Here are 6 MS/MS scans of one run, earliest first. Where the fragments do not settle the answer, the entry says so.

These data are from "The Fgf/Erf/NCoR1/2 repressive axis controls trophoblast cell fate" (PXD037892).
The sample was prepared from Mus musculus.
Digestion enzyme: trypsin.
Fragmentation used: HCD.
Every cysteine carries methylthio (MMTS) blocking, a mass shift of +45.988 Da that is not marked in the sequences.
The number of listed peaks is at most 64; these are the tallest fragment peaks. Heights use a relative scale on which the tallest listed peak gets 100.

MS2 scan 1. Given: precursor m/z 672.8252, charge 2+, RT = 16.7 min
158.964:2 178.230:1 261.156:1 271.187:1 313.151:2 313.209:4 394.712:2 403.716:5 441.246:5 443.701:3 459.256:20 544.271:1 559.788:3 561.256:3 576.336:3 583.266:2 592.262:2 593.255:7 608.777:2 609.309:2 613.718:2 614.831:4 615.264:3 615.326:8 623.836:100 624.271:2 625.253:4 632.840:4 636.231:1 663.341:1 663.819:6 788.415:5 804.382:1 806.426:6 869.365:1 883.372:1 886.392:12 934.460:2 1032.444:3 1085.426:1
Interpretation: RRPPS[Phospho]PDPNTK
Conf.: 55%
Measured neutral mass: 1343.636 Da
Peak identities:
y4 459.256
y9 1032.444
b2 +RR 313.209
b7 886.392
b7 2+ 443.701
y4-H2O 441.246
y9-H3PO4 934.460
b5-H3PO4 576.336
b7-H3PO4 788.415
b7-NH3 869.365
b7-H3PO4 2+ 394.712
parent-H3PO4 2+ 623.836
parent-H2O 2+ 663.819
internal PNT 313.151

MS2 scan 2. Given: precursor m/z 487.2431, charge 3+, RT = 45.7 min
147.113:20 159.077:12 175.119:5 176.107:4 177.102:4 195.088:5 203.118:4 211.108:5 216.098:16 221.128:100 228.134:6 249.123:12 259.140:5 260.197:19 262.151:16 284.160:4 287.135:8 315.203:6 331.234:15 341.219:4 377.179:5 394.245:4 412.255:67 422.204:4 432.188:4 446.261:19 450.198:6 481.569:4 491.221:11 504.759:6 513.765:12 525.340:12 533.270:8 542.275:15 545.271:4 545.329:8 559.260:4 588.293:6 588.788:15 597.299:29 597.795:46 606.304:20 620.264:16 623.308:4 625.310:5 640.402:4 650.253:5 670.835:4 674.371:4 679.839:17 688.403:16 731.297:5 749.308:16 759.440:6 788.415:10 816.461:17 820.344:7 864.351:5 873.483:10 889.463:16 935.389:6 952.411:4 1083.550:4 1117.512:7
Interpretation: TFQGHTNEVN[Deamidated]AIK
Conf.: 99%
Measured neutral mass: 1458.707 Da
Stretches of unproven order: none
Peak identities:
y1 +K 147.113
y2 +I 260.197
y3 +A 331.234
y4 +N[Deamidated] 446.261
y5 +V 545.329
y6 +E 674.371
y7 +N 788.415
y8 +T 889.463
y9 2+ +H 513.765
y10 +G 1083.550
y10 2+ 542.275
y11 2+ +Q 606.304
y12 2+ +F 679.839
b2 +TF 249.123
b3 +Q 377.179
y9-H2O 2+ 504.759
y10-H2O 2+ 533.270
y11-H2O 2+ 597.299
y11-NH3 2+ 597.795
y12-H2O 2+ 670.835
a2 221.128
parent-NH3 3+ 481.569
internal GH 195.088
internal TN 216.098

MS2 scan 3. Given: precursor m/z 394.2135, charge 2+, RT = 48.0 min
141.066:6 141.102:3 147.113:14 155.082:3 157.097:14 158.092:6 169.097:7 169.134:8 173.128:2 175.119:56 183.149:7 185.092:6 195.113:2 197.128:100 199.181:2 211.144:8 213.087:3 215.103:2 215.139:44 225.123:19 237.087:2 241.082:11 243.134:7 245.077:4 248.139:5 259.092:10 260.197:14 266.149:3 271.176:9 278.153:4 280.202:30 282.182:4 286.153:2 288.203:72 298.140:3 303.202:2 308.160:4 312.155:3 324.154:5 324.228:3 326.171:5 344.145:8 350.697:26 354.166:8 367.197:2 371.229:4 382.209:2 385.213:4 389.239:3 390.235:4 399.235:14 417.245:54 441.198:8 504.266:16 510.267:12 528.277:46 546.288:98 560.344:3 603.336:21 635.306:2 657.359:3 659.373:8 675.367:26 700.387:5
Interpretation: SPVDEIK
Conf.: 90%
Organism: Mus musculus
Measured neutral mass: 786.412 Da
Specificity: one end was not made by the enzyme
Stretches of unproven order: none
Peak identities:
y1 +K 147.113
y2 +I 260.197
y3 +E 389.239
y4 +D 504.266
y5 +V 603.336
y6 +P 700.387
y6 2+ 350.697
b2 +SP 185.092
y3-H2O 371.229
b3-H2O 266.149
a2 157.097

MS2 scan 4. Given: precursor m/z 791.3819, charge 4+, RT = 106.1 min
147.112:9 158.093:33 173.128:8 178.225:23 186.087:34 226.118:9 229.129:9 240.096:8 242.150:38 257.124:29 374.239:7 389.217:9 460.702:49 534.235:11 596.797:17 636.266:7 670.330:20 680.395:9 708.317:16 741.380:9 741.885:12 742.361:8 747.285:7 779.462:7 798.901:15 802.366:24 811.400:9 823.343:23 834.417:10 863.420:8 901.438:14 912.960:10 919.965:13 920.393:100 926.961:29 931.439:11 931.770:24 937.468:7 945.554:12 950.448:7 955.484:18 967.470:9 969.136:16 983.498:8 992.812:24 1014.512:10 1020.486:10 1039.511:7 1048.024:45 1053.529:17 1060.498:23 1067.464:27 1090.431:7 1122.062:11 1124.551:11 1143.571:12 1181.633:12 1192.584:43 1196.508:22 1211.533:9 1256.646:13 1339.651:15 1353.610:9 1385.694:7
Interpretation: NAAIENDSVKPTRPSSNAIEFPDANCAGVK at M+1
Conf.: 90%
Measured neutral mass: 3161.498 Da (M+1 peak)
Stretches of unproven order: N1-A2, E5-V9, P11-S16, N17-A18, A24-C26, A27-V29
Peak identities:
y1 +K 147.112
y4 +AGV 374.239
y7 +ANC 708.317
y8 +D 823.343
y9 +P 920.393
y9 2+ 460.702
y10 +F 1067.464
y10 2+ 534.235
y11 +E 1196.508
y20 2+ 1060.498
y21 2+ +K 1124.551
y26 3+ 931.439
y27 3+ +I 969.136
y28 3+ +A 992.812
b2 +NA 186.087
b3 +A 257.124
b16 2+ 834.417
b18 2+ +NA 926.961
b19 2+ +I 983.498
b20 2+ +E 1048.024
b3-NH3 240.096
b20-NH3 2+ 1039.511
a2 158.093
a3 229.129
y26 3+ isotope 931.770

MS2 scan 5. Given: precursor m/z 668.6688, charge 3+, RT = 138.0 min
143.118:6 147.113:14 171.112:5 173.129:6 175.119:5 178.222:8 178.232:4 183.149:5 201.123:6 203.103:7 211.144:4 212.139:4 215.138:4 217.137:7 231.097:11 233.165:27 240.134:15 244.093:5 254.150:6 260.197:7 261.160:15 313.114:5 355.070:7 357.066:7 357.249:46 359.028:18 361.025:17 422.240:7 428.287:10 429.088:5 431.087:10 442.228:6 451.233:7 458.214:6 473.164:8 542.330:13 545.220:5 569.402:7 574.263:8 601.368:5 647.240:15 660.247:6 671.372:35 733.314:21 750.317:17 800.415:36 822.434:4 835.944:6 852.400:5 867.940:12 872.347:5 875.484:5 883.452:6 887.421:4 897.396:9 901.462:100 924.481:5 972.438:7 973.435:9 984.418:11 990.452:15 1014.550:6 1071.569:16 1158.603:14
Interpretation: IFNN[Deamidated]GADLSGITEENAPLK
Conf.: 80%
Lower-ranked matches: IFN[Deamidated]NGADLSGITEENAPLK, probability 15%
The site of the modification is ambiguous.
Measured neutral mass: 2002.985 Da
Peak identities under the best match:
y1 +K 147.113
y2 +L 260.197
y3 +P 357.249
y4 +A 428.287
y5 +N 542.330
y6 +E 671.372
y7 +E 800.415
y8 +T 901.462
y8 2+ 451.233
y9 +I 1014.550
y10 +G 1071.569
y11 +S 1158.603
b2 +IF 261.160
b7 733.314
b10 +LSG 990.452
y8-H2O 883.452
y8-H2O 2+ 442.228
b10-H2O 972.438
b10-NH3 973.435
a2 233.165
internal GI-CO 143.118
internal GI 171.112
internal LS-CO 173.129
internal PL-CO 183.149
internal LS 201.123
internal TE-CO 203.103
internal PL 211.144
internal IT 215.138
internal TE 231.097
internal EN 244.093

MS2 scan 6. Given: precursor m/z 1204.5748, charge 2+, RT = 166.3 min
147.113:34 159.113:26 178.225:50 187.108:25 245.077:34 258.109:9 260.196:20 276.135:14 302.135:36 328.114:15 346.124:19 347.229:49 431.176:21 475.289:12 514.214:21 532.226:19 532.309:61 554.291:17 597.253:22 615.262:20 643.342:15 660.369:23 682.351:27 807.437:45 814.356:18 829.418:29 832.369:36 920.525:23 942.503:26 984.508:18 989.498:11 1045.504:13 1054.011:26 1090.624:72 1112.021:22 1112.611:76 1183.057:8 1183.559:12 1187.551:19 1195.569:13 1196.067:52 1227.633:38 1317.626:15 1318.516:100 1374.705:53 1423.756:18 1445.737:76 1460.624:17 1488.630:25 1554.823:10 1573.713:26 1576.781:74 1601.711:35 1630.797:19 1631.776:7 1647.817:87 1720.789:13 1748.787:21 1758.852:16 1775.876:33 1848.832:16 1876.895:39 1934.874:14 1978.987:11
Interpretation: SVDETTQAMAFDGIIFQGQSLK and a sodium ion in place of a proton (+21.982 Da), position not fixed by the fragments
Conf.: 90%
Organism: Mus musculus
Measured neutral mass: 2407.135 Da
Peak identities:
y1 +K 147.113
y2 +L 260.196
y3 +S 347.229
y4 +Q 475.289
y5 +G 532.309
y6 +Q 660.369
y7 +F 807.437
y8 +I 920.525
y10 +GI 1090.624
y11 +D[Cation:Na] 1227.633
y12 +F 1374.705
y13 +A 1445.737
y14 +M 1576.781
y15 +A 1647.817
y16 +Q 1775.876
y18 2+ +TT 989.498
y19 2+ +E 1054.011
b2 +SV 187.108
b3 +D 302.135
b4 +E 431.176
b5 +T 532.226
b8 +TQA 832.369
b12 1318.516
b14 +GI 1488.630
b15 +I 1601.711
b16 +F 1748.787
y6-NH3 643.342
y15-NH3 1630.797
y16-NH3 1758.852
y19-NH3 2+ 1045.504
b5-H2O 514.214
b6-H2O 615.262
b8-H2O 814.356
a2 159.113
a15 1573.713
a16 1720.789
parent-H2O 2+ 1195.569
parent-NH3 2+ 1196.067
internal DE 245.077
internal FQ 276.135
internal DET-H2O 328.114
internal DET 346.124